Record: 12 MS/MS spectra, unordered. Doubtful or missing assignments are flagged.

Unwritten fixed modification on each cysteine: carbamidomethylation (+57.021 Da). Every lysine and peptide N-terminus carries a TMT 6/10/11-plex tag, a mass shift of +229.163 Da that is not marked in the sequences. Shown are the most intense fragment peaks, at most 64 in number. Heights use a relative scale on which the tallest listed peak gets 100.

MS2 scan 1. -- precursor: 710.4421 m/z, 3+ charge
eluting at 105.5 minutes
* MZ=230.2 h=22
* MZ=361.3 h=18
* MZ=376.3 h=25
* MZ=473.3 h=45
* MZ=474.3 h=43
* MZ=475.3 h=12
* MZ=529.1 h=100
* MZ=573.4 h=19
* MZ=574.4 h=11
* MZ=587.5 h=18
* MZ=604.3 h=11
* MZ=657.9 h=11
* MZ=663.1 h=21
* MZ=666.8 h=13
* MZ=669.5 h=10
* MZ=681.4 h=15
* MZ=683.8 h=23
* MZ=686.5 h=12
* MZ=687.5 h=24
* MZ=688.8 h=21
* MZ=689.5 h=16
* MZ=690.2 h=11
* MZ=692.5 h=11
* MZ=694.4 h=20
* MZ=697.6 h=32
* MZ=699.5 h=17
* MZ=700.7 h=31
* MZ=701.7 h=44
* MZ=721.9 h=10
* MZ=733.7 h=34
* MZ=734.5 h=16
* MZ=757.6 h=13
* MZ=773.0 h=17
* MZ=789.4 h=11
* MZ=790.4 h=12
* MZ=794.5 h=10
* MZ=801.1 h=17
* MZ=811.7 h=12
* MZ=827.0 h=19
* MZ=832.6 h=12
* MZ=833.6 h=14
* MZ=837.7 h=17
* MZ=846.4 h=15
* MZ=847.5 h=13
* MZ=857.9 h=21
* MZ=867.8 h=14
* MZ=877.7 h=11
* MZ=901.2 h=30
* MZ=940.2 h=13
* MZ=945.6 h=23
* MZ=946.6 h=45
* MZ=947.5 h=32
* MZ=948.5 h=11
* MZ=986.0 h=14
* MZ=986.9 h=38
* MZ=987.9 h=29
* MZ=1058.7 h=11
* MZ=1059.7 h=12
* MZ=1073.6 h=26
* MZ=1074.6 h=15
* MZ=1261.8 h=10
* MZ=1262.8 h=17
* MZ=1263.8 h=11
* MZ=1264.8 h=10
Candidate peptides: {"VSISAPSSDKPLIK": "fairly confident, 85%"}
Monoisotopic mass: 2128.3076 Da
From protein: Lysosomal cobalamin transporter ABCD4 (ABCD4, O14678)
Peak annotations: y1 (376.3); y5 2+ or b3 (529.1); b5-H2O (669.5); b5 (687.5); y4 (699.5); y9 2+ (721.9); y10 2+ (757.6); y11 2+ (801.1); y12 2+ (857.9); b13 2+ (877.7); y13 2+ (901.2); b9 (1073.6); b9 iso1 (1074.6)

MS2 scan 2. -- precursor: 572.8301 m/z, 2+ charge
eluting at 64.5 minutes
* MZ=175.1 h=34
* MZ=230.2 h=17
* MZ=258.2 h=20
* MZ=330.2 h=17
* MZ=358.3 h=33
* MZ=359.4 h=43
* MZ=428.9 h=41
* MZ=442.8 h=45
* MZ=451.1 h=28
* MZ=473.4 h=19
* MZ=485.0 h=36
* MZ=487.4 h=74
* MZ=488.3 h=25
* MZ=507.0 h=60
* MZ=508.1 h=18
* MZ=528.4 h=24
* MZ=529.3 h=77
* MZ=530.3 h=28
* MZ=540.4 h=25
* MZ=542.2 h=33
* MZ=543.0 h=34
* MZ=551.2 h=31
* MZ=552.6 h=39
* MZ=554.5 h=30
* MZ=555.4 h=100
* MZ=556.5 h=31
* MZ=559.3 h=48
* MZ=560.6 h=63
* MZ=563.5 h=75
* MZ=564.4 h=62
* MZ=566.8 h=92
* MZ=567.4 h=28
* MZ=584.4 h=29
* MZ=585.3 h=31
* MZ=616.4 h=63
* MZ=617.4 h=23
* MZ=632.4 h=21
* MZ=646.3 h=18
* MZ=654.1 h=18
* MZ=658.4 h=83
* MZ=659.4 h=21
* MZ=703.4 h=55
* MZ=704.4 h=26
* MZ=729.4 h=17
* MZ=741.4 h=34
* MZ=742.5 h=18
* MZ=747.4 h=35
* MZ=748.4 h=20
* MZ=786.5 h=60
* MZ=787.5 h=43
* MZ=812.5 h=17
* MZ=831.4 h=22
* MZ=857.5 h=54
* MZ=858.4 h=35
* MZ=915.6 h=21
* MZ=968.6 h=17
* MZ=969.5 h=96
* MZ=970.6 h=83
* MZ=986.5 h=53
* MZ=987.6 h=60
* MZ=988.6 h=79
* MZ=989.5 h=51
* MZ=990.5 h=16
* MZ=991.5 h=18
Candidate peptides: {"EAVEAQIR": "fairly confident, 90%"}
Monoisotopic mass: 1143.6451 Da
Peak annotations: y1 (175.1); y6 2+ (358.3); b1 (359.4); y4 (487.4); y4 iso1 (488.3); b3 (529.3); b3 iso1 (530.3); y5 (616.4); y5 iso1 (617.4); b4 (658.4); b4 iso1 (659.4); b5 (729.4); y7 (786.5); b6 (857.5); b6 iso1 (858.4)

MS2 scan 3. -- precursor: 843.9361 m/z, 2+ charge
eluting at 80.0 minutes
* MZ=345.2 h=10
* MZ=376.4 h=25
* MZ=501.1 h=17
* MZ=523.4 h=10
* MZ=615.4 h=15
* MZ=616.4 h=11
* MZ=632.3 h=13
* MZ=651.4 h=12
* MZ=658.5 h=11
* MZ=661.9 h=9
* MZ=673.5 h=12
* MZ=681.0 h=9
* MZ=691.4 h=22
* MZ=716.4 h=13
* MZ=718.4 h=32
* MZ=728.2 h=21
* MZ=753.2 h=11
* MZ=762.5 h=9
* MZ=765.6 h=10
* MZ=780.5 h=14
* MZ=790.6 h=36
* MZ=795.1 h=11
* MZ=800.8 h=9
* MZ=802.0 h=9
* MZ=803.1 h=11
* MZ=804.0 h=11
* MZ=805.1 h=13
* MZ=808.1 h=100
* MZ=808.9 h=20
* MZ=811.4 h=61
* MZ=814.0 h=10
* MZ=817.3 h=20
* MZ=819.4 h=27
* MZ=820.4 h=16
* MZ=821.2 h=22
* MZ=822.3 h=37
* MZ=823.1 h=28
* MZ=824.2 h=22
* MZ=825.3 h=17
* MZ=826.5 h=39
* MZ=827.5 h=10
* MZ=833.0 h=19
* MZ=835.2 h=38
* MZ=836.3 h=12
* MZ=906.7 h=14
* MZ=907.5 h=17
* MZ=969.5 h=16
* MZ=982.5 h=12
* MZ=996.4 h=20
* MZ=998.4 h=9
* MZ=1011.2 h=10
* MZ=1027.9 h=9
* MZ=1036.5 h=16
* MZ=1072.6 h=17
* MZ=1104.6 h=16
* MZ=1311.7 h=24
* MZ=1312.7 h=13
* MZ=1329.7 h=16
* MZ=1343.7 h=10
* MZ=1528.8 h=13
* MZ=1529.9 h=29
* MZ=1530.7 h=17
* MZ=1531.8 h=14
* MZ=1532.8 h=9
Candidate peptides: {"QQEYEEQFK": "tentative, 55%"}
Peak annotations: y1 (376.4); y2 (523.4); b3 (615.4); y3 (651.4); y4-H2O (762.5); y4 (780.5); parent-H2O 2+ (835.2); b5 (907.5); b6 (1036.5); y6 (1072.6); b8 (1311.7); b8 iso1 (1312.7); y8 (1329.7)

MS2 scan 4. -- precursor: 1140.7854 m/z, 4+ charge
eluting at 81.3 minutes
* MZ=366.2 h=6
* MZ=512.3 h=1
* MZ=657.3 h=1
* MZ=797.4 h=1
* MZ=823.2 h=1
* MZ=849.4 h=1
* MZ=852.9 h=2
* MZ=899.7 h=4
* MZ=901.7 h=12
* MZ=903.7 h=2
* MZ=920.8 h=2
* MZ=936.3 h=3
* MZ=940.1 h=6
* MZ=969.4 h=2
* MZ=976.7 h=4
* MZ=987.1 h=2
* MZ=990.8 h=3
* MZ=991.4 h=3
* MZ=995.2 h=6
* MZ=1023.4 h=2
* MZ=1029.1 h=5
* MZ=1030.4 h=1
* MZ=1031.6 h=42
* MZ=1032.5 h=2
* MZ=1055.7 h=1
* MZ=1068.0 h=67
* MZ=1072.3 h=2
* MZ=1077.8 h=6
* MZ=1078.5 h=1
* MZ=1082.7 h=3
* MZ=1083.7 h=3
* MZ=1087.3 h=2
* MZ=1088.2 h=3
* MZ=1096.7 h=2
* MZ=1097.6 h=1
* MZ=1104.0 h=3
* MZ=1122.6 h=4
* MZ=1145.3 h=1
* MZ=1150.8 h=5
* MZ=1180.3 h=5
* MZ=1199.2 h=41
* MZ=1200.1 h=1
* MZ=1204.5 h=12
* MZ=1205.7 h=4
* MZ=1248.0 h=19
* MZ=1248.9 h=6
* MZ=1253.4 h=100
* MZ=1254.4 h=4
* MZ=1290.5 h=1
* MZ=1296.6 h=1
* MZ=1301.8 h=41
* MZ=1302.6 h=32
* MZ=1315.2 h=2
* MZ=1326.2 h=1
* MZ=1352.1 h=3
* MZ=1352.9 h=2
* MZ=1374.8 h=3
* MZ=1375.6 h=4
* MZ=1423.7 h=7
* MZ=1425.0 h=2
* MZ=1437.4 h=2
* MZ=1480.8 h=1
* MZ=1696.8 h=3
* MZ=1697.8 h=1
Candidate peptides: unassigned

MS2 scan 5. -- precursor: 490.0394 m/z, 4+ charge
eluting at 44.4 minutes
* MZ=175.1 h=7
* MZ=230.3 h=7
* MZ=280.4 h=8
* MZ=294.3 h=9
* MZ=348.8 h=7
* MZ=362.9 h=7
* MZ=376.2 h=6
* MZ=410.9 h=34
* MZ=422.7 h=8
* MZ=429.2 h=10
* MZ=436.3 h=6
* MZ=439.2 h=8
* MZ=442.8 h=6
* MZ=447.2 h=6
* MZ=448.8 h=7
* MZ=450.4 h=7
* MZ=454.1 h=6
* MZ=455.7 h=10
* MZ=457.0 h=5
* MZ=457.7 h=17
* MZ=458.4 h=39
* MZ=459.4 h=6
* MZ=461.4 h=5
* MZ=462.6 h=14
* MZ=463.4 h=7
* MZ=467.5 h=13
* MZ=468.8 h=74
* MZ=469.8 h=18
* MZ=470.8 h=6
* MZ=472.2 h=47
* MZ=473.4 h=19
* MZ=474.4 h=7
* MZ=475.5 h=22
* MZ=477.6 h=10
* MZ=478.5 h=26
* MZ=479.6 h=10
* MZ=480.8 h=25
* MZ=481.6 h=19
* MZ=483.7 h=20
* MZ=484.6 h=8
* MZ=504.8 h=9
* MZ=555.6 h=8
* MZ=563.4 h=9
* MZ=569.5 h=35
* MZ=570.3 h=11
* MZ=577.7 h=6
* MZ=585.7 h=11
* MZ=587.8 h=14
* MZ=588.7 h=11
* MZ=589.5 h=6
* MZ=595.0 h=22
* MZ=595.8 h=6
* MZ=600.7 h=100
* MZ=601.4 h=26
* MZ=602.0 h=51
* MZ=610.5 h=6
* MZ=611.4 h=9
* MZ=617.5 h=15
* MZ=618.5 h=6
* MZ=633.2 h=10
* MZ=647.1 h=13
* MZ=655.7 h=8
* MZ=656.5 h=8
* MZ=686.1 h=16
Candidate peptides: {"KHGGVAEQCKR": "tentative, 55%"}
Peak annotations: y1 (175.1); b1 2+ (294.3); y4 2+ (410.9); y5 2+ (475.5); b6 2+ (504.8); b7 2+ (569.5); y9 2+ (617.5); y10 2+ (686.1)

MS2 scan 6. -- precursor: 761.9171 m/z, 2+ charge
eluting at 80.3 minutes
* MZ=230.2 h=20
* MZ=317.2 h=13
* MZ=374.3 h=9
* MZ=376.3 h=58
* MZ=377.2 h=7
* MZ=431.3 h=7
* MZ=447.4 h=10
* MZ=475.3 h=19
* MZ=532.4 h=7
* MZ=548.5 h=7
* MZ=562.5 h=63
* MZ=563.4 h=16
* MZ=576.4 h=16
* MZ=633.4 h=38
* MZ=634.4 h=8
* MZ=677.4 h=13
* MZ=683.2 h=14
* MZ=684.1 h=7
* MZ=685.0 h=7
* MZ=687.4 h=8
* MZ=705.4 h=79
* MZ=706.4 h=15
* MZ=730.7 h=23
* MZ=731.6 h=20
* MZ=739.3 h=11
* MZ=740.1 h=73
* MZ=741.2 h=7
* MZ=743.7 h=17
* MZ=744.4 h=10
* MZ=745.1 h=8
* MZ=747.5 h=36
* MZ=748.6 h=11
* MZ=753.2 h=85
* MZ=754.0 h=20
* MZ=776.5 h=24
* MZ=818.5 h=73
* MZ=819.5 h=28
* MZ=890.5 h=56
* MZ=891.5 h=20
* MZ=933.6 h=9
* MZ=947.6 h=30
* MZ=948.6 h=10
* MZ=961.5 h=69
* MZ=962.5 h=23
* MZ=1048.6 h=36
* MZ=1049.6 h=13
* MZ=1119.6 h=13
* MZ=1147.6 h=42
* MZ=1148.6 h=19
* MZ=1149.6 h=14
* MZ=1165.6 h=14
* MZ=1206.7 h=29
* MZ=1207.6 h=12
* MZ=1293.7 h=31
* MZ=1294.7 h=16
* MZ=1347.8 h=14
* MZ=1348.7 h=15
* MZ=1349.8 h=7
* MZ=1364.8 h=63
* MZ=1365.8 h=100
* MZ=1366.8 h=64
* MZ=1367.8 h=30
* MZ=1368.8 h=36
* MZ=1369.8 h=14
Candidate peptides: no confident match

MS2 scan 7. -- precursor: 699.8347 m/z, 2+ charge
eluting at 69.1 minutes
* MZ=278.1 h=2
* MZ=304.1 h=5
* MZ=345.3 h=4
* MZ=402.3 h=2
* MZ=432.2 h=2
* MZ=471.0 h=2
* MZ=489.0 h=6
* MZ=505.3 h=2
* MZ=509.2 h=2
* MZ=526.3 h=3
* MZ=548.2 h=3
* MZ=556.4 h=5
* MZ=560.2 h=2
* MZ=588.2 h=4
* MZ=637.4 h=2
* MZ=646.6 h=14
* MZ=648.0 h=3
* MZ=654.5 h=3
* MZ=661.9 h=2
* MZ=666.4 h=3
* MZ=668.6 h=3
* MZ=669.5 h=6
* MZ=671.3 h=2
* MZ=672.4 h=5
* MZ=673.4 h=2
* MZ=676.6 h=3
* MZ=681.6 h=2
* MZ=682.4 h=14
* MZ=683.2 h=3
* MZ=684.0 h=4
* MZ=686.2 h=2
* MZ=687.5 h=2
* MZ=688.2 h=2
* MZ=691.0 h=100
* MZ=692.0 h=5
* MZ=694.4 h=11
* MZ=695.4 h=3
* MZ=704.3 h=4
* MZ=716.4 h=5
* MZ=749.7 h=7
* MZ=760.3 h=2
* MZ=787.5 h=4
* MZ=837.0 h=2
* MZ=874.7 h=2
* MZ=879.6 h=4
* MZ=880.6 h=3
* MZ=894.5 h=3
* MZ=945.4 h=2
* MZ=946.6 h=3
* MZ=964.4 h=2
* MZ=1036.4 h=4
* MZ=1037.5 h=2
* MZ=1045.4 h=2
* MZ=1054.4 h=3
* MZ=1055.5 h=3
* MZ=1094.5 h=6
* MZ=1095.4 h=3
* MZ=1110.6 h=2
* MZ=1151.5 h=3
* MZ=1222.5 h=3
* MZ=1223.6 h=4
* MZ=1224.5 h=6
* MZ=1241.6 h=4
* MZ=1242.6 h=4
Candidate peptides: no peptide assigned

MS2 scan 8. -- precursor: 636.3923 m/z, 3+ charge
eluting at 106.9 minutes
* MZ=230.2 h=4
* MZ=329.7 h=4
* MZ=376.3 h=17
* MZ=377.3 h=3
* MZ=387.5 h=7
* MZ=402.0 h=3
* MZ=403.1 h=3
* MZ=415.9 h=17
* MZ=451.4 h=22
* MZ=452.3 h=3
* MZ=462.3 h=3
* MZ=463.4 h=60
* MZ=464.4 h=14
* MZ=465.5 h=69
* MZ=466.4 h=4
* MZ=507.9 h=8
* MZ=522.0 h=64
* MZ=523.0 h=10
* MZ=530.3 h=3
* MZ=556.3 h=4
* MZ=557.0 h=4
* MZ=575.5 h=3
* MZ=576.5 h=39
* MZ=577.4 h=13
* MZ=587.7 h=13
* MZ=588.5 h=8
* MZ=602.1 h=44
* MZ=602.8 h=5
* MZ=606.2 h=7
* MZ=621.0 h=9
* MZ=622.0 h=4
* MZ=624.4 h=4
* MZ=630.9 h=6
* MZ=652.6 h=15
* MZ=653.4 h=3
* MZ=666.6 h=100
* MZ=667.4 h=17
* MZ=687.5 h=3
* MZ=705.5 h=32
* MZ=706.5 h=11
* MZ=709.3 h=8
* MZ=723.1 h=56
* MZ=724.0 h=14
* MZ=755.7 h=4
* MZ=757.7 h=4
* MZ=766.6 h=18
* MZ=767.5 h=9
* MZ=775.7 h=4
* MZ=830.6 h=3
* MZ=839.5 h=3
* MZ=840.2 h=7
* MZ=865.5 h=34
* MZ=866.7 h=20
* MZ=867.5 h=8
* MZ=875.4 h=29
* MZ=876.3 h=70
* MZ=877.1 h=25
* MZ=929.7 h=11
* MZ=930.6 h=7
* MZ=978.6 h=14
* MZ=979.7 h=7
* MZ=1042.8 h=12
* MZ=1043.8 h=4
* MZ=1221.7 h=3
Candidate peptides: {"M[Oxidation]KQLEQVLSK": "fairly confident, 85%"}
Monoisotopic mass: 1906.1530 Da
From protein: Transcription factor IIIB 90 kDa subunit (BRF1, Q92994)
Peak annotations: y1 (376.3); y2 (463.4); y2 iso1 (464.4); y3 (576.5); y3 iso1 (577.4); y8 2+ (587.7); b7 2+ (666.6); b8 2+ (723.1); b9 2+ (766.6)

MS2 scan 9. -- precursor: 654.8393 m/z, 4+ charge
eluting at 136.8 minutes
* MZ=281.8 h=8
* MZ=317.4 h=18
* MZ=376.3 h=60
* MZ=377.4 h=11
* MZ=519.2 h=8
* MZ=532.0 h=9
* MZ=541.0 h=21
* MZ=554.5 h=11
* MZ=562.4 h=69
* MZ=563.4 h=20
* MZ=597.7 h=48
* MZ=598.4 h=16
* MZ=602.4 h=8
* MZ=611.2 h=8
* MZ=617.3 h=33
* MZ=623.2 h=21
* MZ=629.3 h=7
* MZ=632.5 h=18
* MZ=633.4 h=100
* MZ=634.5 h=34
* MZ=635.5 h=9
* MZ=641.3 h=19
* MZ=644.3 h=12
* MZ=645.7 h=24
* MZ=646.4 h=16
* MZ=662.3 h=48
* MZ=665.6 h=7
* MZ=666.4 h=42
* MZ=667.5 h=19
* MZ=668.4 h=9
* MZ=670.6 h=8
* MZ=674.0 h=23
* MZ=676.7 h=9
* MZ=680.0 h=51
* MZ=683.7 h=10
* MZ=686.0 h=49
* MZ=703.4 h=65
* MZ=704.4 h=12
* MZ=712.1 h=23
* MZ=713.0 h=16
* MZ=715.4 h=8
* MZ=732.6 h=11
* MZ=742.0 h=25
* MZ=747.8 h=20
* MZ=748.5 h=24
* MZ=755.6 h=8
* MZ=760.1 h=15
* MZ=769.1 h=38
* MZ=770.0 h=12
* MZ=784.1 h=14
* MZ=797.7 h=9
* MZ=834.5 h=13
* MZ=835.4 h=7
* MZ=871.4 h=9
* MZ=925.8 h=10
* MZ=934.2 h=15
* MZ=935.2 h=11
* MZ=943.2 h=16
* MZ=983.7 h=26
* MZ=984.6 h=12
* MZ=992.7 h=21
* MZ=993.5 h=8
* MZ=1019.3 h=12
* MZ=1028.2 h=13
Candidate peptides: no confident match

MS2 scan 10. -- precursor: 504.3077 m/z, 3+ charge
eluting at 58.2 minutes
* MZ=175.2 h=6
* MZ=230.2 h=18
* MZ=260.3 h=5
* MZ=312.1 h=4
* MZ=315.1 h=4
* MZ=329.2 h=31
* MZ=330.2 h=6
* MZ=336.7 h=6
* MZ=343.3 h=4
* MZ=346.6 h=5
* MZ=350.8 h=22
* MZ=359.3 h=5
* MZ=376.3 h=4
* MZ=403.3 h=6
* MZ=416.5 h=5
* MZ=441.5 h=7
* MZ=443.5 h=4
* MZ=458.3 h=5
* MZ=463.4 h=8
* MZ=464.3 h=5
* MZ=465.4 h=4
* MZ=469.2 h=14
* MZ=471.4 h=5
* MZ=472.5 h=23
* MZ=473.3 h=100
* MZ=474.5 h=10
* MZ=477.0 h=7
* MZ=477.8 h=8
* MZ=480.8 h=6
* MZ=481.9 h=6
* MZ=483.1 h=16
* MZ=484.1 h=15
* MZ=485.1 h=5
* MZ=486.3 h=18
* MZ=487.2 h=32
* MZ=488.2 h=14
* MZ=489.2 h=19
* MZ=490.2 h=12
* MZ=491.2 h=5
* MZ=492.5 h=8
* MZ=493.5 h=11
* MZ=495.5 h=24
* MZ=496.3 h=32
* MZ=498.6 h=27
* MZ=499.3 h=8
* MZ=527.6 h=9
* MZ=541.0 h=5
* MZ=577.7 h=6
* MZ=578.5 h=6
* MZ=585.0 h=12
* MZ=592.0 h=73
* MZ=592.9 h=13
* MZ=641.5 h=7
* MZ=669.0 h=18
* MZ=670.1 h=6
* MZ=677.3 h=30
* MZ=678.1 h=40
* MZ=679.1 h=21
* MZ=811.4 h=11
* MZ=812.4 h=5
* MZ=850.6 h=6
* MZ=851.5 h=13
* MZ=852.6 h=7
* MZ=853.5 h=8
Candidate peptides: {"LKPQQEPGR": "leaning, 65%"}
Peak annotations: y1 (175.2); y3-NH3 (312.1); y3 (329.2); b1 (343.3); b2 2+ (350.8); y4 (458.3); b4 2+ (463.4); parent-H2O 3+ (498.6); b5 2+ (527.6); y8 2+ (585.0); b6 2+ (592.0); b8 2+ (669.0); y7 (811.4); y7 iso1 (812.4)

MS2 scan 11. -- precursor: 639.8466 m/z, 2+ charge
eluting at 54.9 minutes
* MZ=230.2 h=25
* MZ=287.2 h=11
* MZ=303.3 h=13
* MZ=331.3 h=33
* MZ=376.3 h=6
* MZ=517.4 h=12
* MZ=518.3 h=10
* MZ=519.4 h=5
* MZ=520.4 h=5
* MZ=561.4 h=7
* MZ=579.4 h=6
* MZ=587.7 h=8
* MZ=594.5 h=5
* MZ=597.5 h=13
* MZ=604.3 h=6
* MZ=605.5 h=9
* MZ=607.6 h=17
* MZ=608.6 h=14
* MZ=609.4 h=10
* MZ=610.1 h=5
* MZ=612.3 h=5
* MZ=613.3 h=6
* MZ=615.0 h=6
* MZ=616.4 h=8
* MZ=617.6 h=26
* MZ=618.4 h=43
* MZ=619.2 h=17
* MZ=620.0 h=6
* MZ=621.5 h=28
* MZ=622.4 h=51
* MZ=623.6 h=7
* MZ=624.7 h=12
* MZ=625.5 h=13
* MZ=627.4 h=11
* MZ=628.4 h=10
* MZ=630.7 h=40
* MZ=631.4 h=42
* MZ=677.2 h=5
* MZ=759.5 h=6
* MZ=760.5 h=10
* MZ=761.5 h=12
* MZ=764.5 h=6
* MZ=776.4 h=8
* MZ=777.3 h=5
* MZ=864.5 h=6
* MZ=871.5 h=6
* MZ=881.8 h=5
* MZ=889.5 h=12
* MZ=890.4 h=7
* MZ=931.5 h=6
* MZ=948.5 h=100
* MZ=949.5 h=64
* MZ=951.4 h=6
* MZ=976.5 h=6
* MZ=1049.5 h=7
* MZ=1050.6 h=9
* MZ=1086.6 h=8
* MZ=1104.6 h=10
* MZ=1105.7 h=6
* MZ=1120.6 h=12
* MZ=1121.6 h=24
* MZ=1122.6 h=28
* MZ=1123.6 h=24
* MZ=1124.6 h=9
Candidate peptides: {"TPSSSSLSQR": "fairly confident, 90%"}
Monoisotopic mass: 1277.6778 Da
From protein: Rac GTPase-activating protein 1 (RACGAP1, Q9H0H5)
Peak annotations: y2 or a1 (303.3); b1 (331.3); parent-H2O 2+ (630.7); y7 (764.5); b6 (776.4); b6 iso1 (777.3); b7-H2O (871.5); b7 (889.5); b7 iso1 (890.4); y9-NH3 (931.5); y9 (948.5); y9 iso1 (949.5); b8 (976.5); b9-H2O (1086.6); b9 (1104.6); b9 iso1 (1105.7)

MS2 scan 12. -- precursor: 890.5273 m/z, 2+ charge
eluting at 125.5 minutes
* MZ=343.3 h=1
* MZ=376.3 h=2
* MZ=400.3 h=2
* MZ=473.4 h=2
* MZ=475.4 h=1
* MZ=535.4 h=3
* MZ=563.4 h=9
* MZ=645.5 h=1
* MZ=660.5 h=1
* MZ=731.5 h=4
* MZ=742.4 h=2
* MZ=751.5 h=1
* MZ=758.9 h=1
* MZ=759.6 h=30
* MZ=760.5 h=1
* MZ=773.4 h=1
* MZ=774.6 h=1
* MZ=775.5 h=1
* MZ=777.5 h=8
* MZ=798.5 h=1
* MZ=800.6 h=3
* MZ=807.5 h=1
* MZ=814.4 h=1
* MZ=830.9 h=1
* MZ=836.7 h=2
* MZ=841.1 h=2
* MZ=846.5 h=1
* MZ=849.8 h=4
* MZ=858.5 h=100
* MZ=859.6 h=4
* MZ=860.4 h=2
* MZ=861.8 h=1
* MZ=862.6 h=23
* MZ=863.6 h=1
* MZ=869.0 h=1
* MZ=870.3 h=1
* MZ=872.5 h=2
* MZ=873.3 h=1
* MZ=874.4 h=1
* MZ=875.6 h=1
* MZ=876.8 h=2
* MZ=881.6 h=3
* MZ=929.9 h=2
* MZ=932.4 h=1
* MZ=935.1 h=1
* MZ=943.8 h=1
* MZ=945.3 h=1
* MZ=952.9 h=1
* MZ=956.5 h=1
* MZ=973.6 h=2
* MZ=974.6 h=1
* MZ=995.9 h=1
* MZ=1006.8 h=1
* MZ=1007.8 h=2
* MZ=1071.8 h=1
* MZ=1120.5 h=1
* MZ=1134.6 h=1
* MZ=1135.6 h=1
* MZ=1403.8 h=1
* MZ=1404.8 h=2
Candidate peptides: unknown

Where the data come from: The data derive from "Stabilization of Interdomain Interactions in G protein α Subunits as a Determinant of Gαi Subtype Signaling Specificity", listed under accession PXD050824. Species of origin: Homo sapiens. Proximity-labeling proteomics compared the interaction partners of the closely related G protein subunits Gαi1 and Gαi2 to explain why Gαi1 engages targets such as PDZ-RhoGEF more strongly. Labeled proteins were digested on bead, multiplexed with TMT 11-plex and fractionated, so each run mixes all conditions. Digestion enzyme: trypsin. Mass spectrometer Orbitrap Fusion, fragmentation CID. Fragment masses are of low resolution, good to about 0.5 m/z.